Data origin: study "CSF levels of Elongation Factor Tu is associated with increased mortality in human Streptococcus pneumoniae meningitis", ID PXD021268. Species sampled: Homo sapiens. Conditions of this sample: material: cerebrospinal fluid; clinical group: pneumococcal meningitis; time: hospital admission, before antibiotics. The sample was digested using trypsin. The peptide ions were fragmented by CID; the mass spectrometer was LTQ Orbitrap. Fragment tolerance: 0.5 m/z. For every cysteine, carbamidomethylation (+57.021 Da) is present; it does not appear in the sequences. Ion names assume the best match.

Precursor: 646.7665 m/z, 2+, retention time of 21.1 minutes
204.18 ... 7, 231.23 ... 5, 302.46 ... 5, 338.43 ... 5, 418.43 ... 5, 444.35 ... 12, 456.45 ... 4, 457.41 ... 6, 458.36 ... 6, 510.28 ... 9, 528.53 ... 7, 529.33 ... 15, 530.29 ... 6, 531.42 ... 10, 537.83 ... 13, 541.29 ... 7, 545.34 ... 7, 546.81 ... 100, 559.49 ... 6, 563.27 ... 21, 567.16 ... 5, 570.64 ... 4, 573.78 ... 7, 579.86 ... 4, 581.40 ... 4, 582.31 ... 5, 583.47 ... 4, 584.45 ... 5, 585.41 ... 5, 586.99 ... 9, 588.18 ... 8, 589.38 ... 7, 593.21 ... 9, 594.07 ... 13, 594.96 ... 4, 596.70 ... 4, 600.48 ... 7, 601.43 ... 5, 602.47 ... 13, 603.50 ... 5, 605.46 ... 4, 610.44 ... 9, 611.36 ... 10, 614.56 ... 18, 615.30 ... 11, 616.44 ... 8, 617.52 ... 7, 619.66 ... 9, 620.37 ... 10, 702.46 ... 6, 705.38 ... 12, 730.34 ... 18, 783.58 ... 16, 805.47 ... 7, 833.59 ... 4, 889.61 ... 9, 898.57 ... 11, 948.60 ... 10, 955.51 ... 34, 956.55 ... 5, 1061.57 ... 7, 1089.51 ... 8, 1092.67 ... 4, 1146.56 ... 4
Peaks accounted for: {"y2": 204.18, "b5": 510.28, "y10-H2O^2+": 537.83, "y10^2+": 546.81, "y5": 563.27, "b6": 567.16, "y11-H2O^2+": 602.47, "y11^2+": 611.36, "b7": 730.34, "y7": 783.58, "y8": 898.57, "y9": 955.51, "a10": 1061.57, "b10": 1089.51, "y10": 1092.67, "b11": 1146.56}
Interpretation: AEHGDGYPFDGK (0.99)
PTMs: none; Elemental formula: C57H77N15O20; Theoretical neutral mass: 1291.5469 Da; Matched intensity: 45%; Protein's organism: Homo sapiens; Observed mass: 1291.518 Da; Order taken from the database: P8-D10